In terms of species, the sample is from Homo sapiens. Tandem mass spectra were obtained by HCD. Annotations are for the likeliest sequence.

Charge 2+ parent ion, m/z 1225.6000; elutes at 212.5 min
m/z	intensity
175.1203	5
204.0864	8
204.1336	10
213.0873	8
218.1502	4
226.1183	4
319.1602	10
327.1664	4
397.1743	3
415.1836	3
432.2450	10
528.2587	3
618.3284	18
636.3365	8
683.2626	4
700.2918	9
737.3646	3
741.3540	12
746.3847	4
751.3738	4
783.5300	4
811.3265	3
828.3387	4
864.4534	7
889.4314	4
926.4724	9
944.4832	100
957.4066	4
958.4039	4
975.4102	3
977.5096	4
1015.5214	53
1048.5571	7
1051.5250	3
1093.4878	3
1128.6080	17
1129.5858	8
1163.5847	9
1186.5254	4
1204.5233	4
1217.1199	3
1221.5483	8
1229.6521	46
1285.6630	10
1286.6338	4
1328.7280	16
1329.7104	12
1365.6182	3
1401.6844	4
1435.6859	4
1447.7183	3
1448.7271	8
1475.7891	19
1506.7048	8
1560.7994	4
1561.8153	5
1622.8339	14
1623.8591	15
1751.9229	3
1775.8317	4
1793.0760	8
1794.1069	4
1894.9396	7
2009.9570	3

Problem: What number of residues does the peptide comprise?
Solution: 23 residues.

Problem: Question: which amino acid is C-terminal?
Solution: Lysine, symbol K.

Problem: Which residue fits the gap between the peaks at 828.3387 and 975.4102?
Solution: Difference 147.0715, in line with phenylalanine (F) (residue mass 147.0684).

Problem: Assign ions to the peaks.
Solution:
204.13,y2
213.09,internal PD
226.12,b3
319.16,y3
327.17,internal PTQ
432.25,y4
618.33,y5
683.26,b8-17
700.29,b8
741.35,internal PTQWLD
746.38,y6
811.33,b9-17
828.34,b9
926.47,y8-18
944.48,y8
957.41,b10-18
958.40,b10-17
975.41,b10
1015.52,y9
1128.61,y10
1204.52,b12-17
1221.55,b12
1229.65,y11
1328.73,y12
1435.69,b14
1475.79,y13
1506.70,b15
1622.83,y14
1894.94,y17

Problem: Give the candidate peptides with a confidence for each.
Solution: AGPDTNGSQFFVTLAPTQWLDGK (prob. 0.98)

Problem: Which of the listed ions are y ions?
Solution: y2, y3, y4, y5, y6, y8, y9, y10, y11, y12, y13, y14 and y17.